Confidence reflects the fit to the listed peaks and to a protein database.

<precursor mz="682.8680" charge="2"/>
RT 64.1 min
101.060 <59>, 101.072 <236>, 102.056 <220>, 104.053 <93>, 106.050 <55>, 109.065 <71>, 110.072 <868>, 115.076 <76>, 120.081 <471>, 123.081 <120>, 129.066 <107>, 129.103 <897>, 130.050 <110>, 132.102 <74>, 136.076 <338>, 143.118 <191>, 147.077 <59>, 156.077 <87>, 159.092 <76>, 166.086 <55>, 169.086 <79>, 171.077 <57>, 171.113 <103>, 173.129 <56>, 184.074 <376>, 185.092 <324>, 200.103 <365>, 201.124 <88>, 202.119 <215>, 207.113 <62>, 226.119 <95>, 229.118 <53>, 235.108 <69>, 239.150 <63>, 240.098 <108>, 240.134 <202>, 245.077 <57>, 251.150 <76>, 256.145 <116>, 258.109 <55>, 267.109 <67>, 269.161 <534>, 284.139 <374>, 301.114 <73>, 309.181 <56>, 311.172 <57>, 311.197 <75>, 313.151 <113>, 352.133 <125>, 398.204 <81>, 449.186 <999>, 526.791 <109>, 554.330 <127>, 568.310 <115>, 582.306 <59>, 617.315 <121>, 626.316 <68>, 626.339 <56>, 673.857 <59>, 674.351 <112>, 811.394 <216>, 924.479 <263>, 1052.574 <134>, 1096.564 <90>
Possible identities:
  [Acetyl]-AAQKINEGLEHL [near certain]
PTMs: acetylation on the N-terminus
Chemical formula: C59H97N17O20
Theoretical neutral mass: 1363.7096 Da
Precursor mass error: +8.7 ppm
Explained intensity: 37%
Cleavages seen: 9 of 11
Protein: Gamma-soluble NSF attachment protein (Napg, Q9CWZ7)
Location: 2-13
Organism: Mus musculus
Order taken from the database: N6-E7, G8-L9
What each peak is: y_1 (132.102); y_2 (269.161); y_3 (398.204); y_5 (568.310); y_7 (811.394); y_8 (924.479); y_9 (1052.574); y_9++ (526.791); y_11++ (626.339); b_2 (185.092); b_3 (313.151); b_5 (554.330); b_10 (1096.564); b_11++ (617.315); y_2-H2O (251.150); y_10-NH3++ (582.306); precursor-H2O++ (673.857); precursor-NH3++ (674.351); int. NEG (301.114); immonium Q (101.072); immonium E (102.056); immonium H (110.072)

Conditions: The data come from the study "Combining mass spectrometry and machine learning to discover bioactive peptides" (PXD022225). The sample was taken from Mus musculus. Sample details: material: brain; strain: C57BL/KS; genotype: Lepr db/+; health: lean control; time: age 15 weeks. The peptides were measured without protease digestion. Fragmentation was done with HCD.